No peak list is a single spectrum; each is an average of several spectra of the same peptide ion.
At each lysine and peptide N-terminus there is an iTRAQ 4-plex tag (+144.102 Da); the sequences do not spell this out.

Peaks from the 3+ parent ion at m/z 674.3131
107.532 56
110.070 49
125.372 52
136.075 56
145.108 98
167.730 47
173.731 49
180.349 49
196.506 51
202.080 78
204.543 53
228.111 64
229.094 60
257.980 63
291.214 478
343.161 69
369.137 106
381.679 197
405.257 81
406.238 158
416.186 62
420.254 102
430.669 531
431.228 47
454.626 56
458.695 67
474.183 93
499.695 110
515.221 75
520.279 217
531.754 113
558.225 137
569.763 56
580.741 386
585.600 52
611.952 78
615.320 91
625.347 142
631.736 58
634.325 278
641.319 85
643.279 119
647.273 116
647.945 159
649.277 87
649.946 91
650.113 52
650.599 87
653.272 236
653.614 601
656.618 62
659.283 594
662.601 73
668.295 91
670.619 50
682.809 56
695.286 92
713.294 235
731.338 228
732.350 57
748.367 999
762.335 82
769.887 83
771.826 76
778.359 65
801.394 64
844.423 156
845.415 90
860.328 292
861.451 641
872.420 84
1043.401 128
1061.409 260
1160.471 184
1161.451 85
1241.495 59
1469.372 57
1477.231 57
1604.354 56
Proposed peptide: NTS(+79.97)SVM(+15.99)SNVINNNDK (prob. 0.70); NTSS(+79.97)VM(+15.99)SNVINNNDK (prob. 0.15); NT(+79.97)SSVM(+15.99)SNVINNNDK (prob. 0.10)
Matched peaks, taking the likeliest candidate:
291.214 y1
406.238 y2
520.279 y3
634.325 y4
748.367 y5
861.451 y6
431.228 y6++
713.294 b5
860.328 b6
1061.409 b8
1160.471 b9
731.338 y5-NH3
844.423 y6-NH3
615.320 b5-H3PO4
695.286 b5-H2O
1043.401 b8-H2O
202.080 SN internal
229.094 NN internal
145.108 whole tag
732.350 y5-NH3 iso1
845.415 y6-NH3 iso1

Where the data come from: Sample species: Plasmodium falciparum. Which fragmentation method? HCD.